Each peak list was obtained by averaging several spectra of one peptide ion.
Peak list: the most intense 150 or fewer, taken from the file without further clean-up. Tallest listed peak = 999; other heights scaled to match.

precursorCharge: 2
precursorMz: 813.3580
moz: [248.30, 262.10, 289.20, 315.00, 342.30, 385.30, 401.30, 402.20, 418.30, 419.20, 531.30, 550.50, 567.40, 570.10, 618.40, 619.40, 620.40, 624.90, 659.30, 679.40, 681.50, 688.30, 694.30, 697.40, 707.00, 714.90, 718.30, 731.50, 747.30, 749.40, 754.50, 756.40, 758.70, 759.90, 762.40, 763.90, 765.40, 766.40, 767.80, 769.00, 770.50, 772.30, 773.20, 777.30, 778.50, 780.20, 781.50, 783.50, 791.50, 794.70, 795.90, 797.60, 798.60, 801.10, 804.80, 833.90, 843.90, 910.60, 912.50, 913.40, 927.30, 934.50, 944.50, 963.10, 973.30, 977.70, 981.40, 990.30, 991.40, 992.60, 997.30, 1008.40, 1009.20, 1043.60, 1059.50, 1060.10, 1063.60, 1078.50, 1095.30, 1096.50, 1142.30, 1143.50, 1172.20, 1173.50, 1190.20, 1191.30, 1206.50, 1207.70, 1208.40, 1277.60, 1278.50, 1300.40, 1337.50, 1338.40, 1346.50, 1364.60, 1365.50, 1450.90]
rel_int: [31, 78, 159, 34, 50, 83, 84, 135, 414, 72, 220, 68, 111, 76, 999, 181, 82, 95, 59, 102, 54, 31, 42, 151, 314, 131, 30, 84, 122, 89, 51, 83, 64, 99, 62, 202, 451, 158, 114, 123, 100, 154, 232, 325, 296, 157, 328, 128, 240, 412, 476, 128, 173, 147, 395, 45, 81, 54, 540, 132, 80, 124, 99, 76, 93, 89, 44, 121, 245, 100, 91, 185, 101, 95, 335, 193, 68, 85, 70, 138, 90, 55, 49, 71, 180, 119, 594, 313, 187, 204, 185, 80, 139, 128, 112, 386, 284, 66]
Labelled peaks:
- 289.20: y2+ +NR
- 418.30: y3+ +E
- 531.30: y4+ +I
- 618.40: y5+ +S
- 765.40: y6+ +F
- 912.50: y7+ +F
- 1059.50: y8+ +M(+15.99)
- 1206.50: y9+ +F
- 1277.60: y10+ +A
- 1364.60: y11+ +S
- 756.40: y12++ +M(+15.99)
- 262.10: b2+ +NM(+15.99)
- 1008.40: b8+
- 1095.30: b9+ +S
- 1208.40: b10+ +I
- 1337.50: b11+ +E
- 402.20: b4-H2O+
- 990.30: b8-H2O+
- 991.40: b8-NH3+
- 1078.50: b9-NH3+
- 804.80: prec-H2O++
- 419.20: y3+ isotope
- 619.40: y5+ isotope
- 766.40: y6+ isotope
- 913.40: y7+ isotope
- 992.60: b8-NH3+ isotope
- 1207.70: y9+ isotope
- 1278.50: y10+ isotope
- 1338.40: b11+ isotope
- 1365.50: y11+ isotope
Candidate: NM(+15.99)SAFM(+15.99)FFSIENR
ID confidence: confident
Competing matches: -
Formula: C71H104N18O22S2
Calculated monoisotopic mass: 1624.7014 Da
Cleavages seen: 11 of 12
Protein: Non-histone chromosomal protein 6 (nhp6, P87057)
Residues whose order the peaks leave open: N12-R13

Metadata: The sample material stems from Schizosaccharomyces pombe. Fragmented by CID. The fragment scans are low resolution (about ±0.5 m/z).